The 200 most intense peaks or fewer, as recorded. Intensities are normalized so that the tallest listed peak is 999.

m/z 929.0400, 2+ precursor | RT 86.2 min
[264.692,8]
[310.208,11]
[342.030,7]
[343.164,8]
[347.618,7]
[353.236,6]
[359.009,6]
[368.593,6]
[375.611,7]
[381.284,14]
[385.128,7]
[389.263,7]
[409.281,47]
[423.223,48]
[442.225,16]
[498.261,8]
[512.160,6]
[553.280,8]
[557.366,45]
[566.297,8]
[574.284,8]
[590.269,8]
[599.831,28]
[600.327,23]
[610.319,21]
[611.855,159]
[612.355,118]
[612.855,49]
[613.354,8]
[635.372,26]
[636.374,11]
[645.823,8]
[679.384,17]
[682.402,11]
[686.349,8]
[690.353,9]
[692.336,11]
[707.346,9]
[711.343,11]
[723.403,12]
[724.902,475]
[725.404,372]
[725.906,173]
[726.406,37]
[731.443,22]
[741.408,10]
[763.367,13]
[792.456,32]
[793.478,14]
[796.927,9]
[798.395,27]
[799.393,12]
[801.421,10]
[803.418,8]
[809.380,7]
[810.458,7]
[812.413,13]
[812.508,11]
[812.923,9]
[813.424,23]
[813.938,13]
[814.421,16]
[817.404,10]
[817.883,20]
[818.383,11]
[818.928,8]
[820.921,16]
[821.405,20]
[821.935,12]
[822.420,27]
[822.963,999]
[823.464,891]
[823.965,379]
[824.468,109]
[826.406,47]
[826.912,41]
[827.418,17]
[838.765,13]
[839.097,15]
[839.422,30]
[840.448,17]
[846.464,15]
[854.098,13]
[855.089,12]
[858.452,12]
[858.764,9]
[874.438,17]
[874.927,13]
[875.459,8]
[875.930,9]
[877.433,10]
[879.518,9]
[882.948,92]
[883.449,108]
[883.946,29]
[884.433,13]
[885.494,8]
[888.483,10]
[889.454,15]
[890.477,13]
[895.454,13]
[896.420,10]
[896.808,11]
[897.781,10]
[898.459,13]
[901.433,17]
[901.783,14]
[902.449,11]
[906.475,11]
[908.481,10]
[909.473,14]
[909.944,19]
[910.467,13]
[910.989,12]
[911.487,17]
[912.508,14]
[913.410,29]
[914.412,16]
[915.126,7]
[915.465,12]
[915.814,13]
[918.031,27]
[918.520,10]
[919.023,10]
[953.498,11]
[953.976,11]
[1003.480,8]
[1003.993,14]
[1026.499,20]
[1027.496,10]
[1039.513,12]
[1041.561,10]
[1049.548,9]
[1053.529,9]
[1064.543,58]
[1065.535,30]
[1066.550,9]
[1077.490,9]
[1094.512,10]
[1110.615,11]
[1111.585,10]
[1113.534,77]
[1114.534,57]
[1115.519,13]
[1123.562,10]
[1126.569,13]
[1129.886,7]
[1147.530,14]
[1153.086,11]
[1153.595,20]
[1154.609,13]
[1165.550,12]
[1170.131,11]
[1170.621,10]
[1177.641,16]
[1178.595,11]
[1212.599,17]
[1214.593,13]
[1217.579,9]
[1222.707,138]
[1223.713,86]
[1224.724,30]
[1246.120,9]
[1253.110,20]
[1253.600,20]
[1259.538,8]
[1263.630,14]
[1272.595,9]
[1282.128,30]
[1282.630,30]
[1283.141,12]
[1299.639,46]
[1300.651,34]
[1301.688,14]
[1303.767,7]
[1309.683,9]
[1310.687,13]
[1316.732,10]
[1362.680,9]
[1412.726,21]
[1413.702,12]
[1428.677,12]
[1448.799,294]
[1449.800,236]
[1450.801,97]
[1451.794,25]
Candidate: LVPVPQ(deam)PPEGTLAPLLSK
Match probability: 0.70
Precursor neutral mass: 1856.065 Da
Fragment annotation:
381.284: a4
409.281: b4
423.223: PVPQ(deam) internal
557.366: y5
611.855: y12++
612.355: y12++ isotope
612.855: y12++ 2nd isotope
613.354: y12++ 3rd isotope
635.372: b6
636.374: b6 isotope
724.902: y14++
725.404: y14++ isotope
725.906: y14++ 2nd isotope
726.406: y14++ 3rd isotope
822.963: y16++
823.464: y16++ isotope
823.965: y16++ 2nd isotope
824.468: y16++ 3rd isotope
1222.707: y12
1223.713: y12 isotope
1224.724: y12 2nd isotope
1448.799: y14
1449.800: y14 isotope
1450.801: y14 2nd isotope
1451.794: y14 3rd isotope

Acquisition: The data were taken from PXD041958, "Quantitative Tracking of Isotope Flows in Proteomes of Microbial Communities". Recorded for this sample: organism: acid mine drainage microbial community; material: biofilm; time: time point 0; setting: laboratory bioreactor, 40 °C, aerobic. Protease used: trypsin. The instrument in this experiment was LTQ Orbitrap Velos; ions were fragmented by CID.